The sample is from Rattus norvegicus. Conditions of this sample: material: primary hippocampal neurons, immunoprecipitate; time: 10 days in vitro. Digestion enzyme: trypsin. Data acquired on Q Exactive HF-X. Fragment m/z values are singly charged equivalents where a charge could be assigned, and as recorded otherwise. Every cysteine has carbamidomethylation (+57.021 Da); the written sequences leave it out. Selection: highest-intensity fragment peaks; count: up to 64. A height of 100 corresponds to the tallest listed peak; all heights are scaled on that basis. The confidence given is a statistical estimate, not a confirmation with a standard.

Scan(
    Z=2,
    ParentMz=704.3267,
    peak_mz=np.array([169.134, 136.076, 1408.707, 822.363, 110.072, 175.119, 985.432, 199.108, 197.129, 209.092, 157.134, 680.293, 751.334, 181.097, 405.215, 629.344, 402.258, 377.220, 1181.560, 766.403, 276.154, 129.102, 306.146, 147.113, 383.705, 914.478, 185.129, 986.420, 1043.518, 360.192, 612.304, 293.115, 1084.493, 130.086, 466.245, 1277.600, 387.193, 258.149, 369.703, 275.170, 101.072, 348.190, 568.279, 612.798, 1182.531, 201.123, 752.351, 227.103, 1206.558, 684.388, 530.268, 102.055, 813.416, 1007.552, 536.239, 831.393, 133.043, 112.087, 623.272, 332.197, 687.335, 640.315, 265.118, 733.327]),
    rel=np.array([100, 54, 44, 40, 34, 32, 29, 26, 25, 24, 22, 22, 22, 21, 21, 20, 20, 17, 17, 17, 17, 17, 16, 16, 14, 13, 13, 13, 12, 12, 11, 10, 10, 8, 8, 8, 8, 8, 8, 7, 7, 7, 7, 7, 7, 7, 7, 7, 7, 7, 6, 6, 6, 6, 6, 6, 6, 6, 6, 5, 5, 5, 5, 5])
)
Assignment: EPPVYAAGSMEEK
Confidence: 99%
Could also be: none
Mods: none
Precursor error: +0.0 ppm
Bond coverage: 10 of 12
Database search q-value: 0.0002
Protein match: Zinc finger protein 512 (Zfp512, A0A8I6A0X6)
Observed mass: 1406.639 Da
Residues the ladder does not order: E1-P2, M10-E11
Matched peaks:
a1	102.055
y1-H2O	129.102
y1-NH3	130.086
immonium Y	136.076
y1	147.113
a2	199.108
b2-H2O	209.092
b2	227.103
y2-H2O	258.149
y2	276.154
b3-H2O	306.146
int. PVY	360.192
y3-H2O	387.193
b4-H2O	405.215
y4	536.239
b5-H2O	568.279
y5	623.272
y6	680.293
y7-H2O	733.327
y7	751.334
y8	822.363
y9	985.432
y10	1084.493
y11	1181.560